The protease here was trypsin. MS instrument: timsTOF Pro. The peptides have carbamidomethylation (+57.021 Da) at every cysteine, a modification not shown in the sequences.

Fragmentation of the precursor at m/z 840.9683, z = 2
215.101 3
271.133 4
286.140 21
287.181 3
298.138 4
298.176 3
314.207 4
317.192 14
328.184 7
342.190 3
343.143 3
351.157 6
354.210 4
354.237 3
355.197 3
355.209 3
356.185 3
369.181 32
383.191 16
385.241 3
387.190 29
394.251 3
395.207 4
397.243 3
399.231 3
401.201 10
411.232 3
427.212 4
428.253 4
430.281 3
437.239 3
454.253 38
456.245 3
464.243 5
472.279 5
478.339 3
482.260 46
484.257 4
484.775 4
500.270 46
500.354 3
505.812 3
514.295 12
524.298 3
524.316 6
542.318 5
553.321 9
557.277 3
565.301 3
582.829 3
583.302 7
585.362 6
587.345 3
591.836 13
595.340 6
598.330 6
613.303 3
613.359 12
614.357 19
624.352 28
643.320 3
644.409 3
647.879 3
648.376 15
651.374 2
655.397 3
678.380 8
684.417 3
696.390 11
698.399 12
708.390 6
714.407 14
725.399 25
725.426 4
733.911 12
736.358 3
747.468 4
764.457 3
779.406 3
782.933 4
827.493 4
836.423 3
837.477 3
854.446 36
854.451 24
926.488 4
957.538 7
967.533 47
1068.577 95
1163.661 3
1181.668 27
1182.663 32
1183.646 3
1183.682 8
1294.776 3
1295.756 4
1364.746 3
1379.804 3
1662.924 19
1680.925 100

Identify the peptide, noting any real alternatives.
VDATIITLETAVHAAR
ID confidence: 0.99

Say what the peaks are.
b2 at 215.10, b3 at 286.14, y3 at 317.19, b4-18 at 369.18, b4 at 387.19, int(DATI) at 401.20, y4 at 454.25, a5 at 472.28, b5-18 at 482.26, b5 at 500.27, y5 at 553.32, y11-17^2 at 582.83, a6 at 585.36, b6-18 at 595.34, b6 at 613.36, y6 at 624.35, y12^2 at 647.88, b7-18 at 696.39, y13^2 at 698.40, y7-17 at 708.39, b7 at 714.41, y7 at 725.40, y14^2 at 733.91, y15-17^2 at 782.93, b8 at 827.49, y8-18 at 836.42, y8 at 854.45, y9 at 967.53, y10 at 1068.58, y11-18 at 1163.66, y11 at 1181.67, y11 M+1 at 1182.66, b13 at 1364.75, precursor at 1680.93